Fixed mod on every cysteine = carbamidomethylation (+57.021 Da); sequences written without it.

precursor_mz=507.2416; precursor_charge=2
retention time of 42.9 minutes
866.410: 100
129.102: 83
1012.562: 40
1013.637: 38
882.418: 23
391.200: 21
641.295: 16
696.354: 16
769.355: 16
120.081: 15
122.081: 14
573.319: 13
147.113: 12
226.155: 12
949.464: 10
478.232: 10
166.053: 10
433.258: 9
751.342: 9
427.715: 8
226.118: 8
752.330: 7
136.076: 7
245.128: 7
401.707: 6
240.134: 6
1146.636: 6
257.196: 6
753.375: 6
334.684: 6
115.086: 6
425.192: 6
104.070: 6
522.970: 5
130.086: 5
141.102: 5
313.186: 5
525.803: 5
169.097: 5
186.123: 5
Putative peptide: FPQYSPKM(+15.99) - very high
Monoisotopic mass: 1012.4688 Da
Error: -0.2 ppm
Intensity explained: 38%
Organism: Homo sapiens
Observed mass: 1012.469 Da
Residues whose order the peaks leave open: P6-K7
Fragment assignments: 120.081 (Imm-F); 136.076 (Imm-Y); 166.053 (y1); 245.128 (b2); 313.186 (int. SPK); 391.200 (y3); 425.192 (y7-NH3^2+); 478.232 (y4); 641.295 (y5); 751.342 (y6-H2O); 752.330 (y6-NH3); 769.355 (y6); 866.410 (y7)

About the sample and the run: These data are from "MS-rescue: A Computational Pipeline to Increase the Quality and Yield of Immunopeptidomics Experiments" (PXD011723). Species sampled: Homo sapiens. The peptides were not produced by a protease digestion step. Data were collected on Orbitrap Fusion Lumos.